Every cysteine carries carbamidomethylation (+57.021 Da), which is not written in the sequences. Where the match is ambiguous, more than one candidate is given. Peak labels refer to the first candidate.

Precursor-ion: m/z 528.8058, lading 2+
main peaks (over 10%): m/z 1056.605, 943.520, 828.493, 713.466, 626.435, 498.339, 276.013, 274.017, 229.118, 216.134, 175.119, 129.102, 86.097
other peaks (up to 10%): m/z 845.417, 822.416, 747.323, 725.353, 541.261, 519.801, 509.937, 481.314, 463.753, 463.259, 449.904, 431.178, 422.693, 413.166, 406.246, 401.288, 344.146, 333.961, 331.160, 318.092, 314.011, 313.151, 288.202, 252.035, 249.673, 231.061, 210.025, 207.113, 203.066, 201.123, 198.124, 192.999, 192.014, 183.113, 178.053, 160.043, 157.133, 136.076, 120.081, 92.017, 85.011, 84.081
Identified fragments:
imm. K-NH3	84.08
imm. L/I	86.10
y1	175.12
internal-SK-H2O	198.12
a2	201.12
internal-DS	203.07
internal-SK	216.13
b2	229.12
internal-DD	231.06
y4++	249.67
y2	288.20
internal-DSK-H2O	313.15
internal-DDS	318.09
internal-DSK	331.16
b3	344.15
y3	401.29
b4-H2O	413.17
b4	431.18
y8-H2O++	463.26
y8-NH3++	463.75
y4-NH3	481.31
y4	498.34
precursor-H2O++	519.80
b5-H2O	541.26
y5	626.44
y6	713.47
y7	828.49
y8	943.52
precursor	1056.61
Putative IDs:
- IDDSKPILR: 99%
PTMs: none
Precursor error: -0.4 ppm
Explained intensity: 79%
Cleavages seen: 8 of 8
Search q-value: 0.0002
From protein: Gliding motility-associated C-terminal domain-containing protein (SAMN05444388_101192, A0A1M5G014)
Residues: 387-395
Organism: Flavobacterium johnsoniae
Neutral mass: 1055.597 Da

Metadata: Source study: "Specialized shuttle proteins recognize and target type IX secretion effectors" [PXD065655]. Organism of origin: Flavobacterium johnsoniae. Experimental condition: strain: CJ1827 (streptomycin-resistant derivative of ATCC 17061); material: cell lysate; medium: Casitone Yeast Extract (CYE); extract: anti-GFP co-immunoprecipitation after DSSO cross-linking. Digest: trypsin. The spectra were recorded on Q Exactive Plus. These are deconvoluted peaks, so an ion of higher charge, the precursor included, can appear at its 1+ m/z.